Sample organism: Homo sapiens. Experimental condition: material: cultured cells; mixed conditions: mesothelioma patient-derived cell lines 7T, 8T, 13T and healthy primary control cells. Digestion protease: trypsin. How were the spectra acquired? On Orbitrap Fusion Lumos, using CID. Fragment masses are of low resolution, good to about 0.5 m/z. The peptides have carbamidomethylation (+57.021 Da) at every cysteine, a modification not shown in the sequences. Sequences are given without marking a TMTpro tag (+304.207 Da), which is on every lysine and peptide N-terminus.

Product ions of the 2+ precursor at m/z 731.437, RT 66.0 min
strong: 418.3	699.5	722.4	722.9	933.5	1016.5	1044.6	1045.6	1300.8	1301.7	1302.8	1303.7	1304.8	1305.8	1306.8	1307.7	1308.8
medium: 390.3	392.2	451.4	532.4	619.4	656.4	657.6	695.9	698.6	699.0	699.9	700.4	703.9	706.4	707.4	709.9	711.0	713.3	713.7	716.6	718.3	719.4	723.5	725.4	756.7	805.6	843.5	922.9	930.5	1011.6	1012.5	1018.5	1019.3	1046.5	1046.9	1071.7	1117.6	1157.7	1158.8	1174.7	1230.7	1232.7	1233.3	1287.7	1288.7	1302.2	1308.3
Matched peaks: 843.5: y8; 930.5: y9 +S; 1044.6: y10 +N; 418.3: b1 +L; 532.4: b2 +N; 619.4: b3 +S; 706.4: b4 +S; 805.6: b5 +V; 933.5: b6 +Q; 1117.6: b8 +LA; 1174.7: b9 +G; 1287.7: b10 +L; 1157.7: b9-NH3; 390.3: a1; 1018.5: a7; 722.4: precursor-H2O++; 1045.6: y10 M+1; 1158.8: b9-NH3 M+1
Ranked matches:
1) LNSSVQLAGLR | 99%
PTMs: only the fixed ones | Molecular formula: C57[13C]7H113N17[15N]2O19 | Calculated mass: 1460.8636 Da | Intensity explained: 25% | Neutral mass: 1460.859 Da